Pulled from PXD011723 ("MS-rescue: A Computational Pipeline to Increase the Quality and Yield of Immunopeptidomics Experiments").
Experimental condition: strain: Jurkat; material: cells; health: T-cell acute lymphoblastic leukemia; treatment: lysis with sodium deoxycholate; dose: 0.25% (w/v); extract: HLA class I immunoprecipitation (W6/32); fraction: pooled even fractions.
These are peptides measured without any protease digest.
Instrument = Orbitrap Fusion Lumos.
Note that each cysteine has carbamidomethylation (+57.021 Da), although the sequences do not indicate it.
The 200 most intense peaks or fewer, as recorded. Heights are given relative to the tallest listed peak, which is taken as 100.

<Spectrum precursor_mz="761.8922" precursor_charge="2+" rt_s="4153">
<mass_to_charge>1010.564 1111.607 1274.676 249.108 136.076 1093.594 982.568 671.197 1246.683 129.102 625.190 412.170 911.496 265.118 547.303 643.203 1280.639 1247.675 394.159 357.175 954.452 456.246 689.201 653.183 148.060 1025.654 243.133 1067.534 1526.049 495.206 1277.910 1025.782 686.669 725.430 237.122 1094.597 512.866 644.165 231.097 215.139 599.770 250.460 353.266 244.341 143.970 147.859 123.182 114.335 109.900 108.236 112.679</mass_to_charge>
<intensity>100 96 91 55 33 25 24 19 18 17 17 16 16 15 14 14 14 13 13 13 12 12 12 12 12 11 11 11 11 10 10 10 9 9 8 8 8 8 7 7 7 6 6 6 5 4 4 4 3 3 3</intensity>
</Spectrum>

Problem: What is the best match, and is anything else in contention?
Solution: LENVIRDAVTYTE, probability 99%

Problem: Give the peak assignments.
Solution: [(136.076, "immonium Y"), (148.060, "y1"), (215.139, "a2"), (231.097, "y2-H2O"), (237.122, "int. TY-CO"), (243.133, "b2"), (249.108, "y2"), (265.118, "int. TY"), (357.175, "b3"), (394.159, "y3-H2O"), (412.170, "y3"), (456.246, "b4"), (495.206, "y4-H2O"), (547.303, "b10-H2O++"), (725.430, "b6"), (911.496, "b8"), (954.452, "y8"), (982.568, "a9"), (1010.564, "b9"), (1067.534, "y9"), (1093.594, "b10-H2O"), (1094.597, "b10-H2O 13C"), (1111.607, "b10"), (1246.683, "a11"), (1247.675, "a11 13C"), (1274.676, "b11"), (1280.639, "y11")]

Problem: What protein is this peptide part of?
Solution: Histone H4 (H4C1, P62805), residues 63 to 75.

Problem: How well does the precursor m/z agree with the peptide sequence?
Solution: Computed m/z 761.8910, giving +1.5 ppm error.

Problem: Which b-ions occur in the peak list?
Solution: b2, b3, b4, b6, b8, b9, b10 and b11.

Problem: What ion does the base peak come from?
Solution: Assignment for m/z 1010.564: b9, i.e. the first 9 residues (LENVIRDAV), charge 1+.